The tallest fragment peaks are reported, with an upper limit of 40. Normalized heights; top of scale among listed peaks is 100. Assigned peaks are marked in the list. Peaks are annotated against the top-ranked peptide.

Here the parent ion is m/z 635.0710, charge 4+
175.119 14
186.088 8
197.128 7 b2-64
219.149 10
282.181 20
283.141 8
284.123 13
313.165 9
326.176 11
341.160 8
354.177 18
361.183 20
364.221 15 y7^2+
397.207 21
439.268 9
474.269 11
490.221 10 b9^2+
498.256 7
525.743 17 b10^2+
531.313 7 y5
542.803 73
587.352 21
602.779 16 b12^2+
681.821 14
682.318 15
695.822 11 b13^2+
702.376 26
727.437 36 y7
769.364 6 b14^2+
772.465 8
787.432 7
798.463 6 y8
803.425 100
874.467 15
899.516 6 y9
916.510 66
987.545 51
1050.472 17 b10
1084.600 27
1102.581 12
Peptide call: M(ox)LGHTSHAQAPGWFTTAPVEAIAK
Confidence: very likely, 90%
Alternative assignments: none found
Modifications: oxidation on M1
Molecular formula: C114H173N31O33S
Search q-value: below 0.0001
Order not fixed by the main ion series: M1-Q9, P11-G12, P18-V19, E20-K24
Probable co-eluting peptide: GGAPAITDLIGER (2+, m/z 635.34): y1 175.12, b3 186.09, b4 283.14, b5 354.18, y3 361.18, y4 474.27, y5 587.35, y6 702.38, y7 803.43, y8 916.51, y9 987.55, y10 1084.60

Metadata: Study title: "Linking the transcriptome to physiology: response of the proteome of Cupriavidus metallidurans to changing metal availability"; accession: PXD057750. Sample from Cupriavidus metallidurans CH34. Experimental condition: medium: Tris-buffered mineral salt medium with sodium gluconate. The sample was digested using trypsin. The spectra come from Orbitrap Exploris 480, and fragmentation was by HCD.